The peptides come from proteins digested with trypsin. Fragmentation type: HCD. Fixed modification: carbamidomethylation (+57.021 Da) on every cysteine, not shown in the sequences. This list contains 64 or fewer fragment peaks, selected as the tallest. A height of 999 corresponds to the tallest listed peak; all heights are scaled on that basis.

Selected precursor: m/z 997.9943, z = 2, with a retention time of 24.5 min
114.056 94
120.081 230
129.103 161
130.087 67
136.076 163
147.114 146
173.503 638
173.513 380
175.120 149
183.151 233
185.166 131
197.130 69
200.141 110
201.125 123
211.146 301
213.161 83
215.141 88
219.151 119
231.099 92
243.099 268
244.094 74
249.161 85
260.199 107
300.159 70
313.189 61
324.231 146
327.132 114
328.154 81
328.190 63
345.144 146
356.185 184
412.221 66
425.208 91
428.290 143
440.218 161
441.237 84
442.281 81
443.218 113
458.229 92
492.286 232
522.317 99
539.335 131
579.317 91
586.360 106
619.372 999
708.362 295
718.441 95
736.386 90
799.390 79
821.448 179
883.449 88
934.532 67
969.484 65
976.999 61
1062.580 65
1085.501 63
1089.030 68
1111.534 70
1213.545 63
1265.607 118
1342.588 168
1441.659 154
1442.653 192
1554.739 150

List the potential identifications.
TEPIIVEEDNEFSPFTK, probability 0.98

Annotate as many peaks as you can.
{"y1": 147.114, "y4": 492.286, "y5": 579.317, "y10": 1213.545, "y11": 1342.588, "y12": 1441.659, "y13": 1554.739, "b2": 231.099, "b3": 328.154, "b4": 441.237, "y1-18": 129.103, "y1-17": 130.087, "a3": 300.159, "int(PII)": 324.231, "immonium F": 120.081, "y12 13C": 1442.653}

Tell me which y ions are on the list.
y1, y4, y5, y10, y11, y12 and y13.